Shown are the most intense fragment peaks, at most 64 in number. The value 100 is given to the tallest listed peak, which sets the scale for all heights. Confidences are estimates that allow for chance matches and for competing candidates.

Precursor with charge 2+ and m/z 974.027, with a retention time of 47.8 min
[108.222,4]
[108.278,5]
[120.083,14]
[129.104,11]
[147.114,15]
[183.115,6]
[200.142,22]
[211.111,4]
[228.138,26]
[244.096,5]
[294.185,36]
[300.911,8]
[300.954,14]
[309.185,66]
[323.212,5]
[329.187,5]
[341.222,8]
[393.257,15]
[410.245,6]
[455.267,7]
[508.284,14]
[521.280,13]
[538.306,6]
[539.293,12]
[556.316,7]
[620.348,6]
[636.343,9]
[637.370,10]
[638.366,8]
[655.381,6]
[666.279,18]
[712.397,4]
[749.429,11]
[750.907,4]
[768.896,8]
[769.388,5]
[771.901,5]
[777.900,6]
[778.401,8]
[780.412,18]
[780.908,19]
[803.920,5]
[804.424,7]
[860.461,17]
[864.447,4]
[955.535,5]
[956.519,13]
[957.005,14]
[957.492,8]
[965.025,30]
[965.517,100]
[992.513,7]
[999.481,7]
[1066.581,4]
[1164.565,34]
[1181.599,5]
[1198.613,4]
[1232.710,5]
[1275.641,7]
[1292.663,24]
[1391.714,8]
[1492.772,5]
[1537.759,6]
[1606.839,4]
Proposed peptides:
- QVLNTVKGDQDIQDVFK (prob. 0.99)
Modified residues: none | Molecular formula: C85H139N23O29 | Theoretical neutral mass: 1946.0109 Da | Share of listed intensity explained: 70% | Cleavages seen: 14 of 16 | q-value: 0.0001 | From protein: Adenylate kinase (adk, A0AAW9JXV1) | Protein positions: 191-207 | Taxon: Carnobacterium maltaromaticum | Precursor neutral mass: 1946.039 Da | Residues whose order the peaks leave open: Q1-V2, G8-D9
Ions assigned: 120.083 imm. F, 129.104 y1-H2O, 147.114 y1, 200.142 a2, 211.111 b2-NH3, 228.138 b2, 244.096 int(DQ), 294.185 y2, 323.212 b3-H2O, 329.187 int(LNT), 341.222 b3, 393.257 y3, 455.267 b4, 508.284 y4, 538.306 b5-H2O, 539.293 b5-NH3, 556.316 b5, 636.343 y5, 637.370 b6-H2O, 638.366 b6-NH3, 655.381 b6, 749.429 y6, 768.896 b14-H2O²⁺, 769.388 b14-NH3²⁺, 777.900 b14²⁺, 778.401 b14²⁺ iso1, 803.920 y14²⁺, 804.424 y14²⁺ iso1, 860.461 y15²⁺, 864.447 y7, 955.535 b9, 965.025 parent-H2O²⁺, 965.517 parent-NH3²⁺, 992.513 y8, 1066.581 b10-NH3, 1164.565 y10, 1181.599 b11-NH3, 1198.613 b11, 1275.641 y11-NH3, 1292.663 y11, 1391.714 y12, 1492.772 y13, 1537.759 b14-NH3, 1606.839 y14

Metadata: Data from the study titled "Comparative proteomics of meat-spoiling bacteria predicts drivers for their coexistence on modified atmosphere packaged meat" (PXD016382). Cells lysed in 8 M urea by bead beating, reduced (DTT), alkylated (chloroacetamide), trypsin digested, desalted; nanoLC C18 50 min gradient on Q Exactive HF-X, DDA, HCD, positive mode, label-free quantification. Conditions of this sample: material: bacterial cells; medium: meat simulation medium; time: exponential growth phase. Digestion was done with trypsin. Instrument and fragmentation method: Q Exactive HF-X, HCD.